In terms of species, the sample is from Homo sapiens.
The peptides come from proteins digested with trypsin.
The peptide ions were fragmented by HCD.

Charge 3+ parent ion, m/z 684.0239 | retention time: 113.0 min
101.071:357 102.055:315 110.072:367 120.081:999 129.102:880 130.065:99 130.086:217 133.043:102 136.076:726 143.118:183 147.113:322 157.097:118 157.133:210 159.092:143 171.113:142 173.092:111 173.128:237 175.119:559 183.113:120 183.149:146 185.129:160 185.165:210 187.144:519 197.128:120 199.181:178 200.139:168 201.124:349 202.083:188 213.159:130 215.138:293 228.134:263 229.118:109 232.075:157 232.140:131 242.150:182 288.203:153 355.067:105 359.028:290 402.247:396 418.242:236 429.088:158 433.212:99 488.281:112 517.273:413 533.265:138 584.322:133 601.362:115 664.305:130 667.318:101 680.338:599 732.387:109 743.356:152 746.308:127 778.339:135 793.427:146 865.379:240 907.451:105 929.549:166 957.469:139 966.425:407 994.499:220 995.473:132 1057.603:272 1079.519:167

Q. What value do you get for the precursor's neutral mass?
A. Neutral mass: 2049.050 Da; formula: (m/z − 1.00728) × 3.

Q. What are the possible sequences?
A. TIKDLQEEVSNLYN(+0.98)NIR - 0.95; or TIKDLQEEVSNLYNN(+0.98)IR - 0.05

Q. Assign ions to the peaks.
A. y1 at 175.119, y2 at 288.203, y3 at 402.247, y4 at 517.273, y5 at 680.338, y6 at 793.427, y7 at 907.451, y8 at 994.499, b2 at 215.138, y11-18^2 at 667.318, b2-18 at 197.128, a2 at 187.144, Imm-Q at 101.071, Imm-E at 102.055, Imm-Y at 136.076